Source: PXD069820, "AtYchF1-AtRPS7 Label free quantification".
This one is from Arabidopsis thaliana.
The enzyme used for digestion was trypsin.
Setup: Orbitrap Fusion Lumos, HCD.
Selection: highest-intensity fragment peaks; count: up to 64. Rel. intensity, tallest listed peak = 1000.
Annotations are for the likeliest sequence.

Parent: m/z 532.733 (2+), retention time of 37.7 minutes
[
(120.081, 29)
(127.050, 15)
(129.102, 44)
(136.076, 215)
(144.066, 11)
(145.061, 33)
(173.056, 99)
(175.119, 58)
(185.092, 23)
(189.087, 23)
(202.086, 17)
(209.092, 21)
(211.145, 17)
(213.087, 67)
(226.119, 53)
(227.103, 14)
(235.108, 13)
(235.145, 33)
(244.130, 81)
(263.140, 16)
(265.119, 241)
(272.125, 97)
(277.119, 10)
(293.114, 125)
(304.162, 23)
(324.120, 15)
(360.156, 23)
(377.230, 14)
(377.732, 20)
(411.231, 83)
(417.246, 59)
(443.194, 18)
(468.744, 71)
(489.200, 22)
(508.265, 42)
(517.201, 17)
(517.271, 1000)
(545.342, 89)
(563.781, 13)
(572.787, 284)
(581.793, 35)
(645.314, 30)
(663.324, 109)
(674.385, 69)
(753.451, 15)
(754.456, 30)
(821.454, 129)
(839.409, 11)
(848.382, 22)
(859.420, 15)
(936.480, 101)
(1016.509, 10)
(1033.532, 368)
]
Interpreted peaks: y_6 848.382 | y_1-H2O 129.102 | a_2 189.087 | Imm-F 120.081 | Imm-Y 136.076
Proposed peptides:
1. DTDFEFYK: low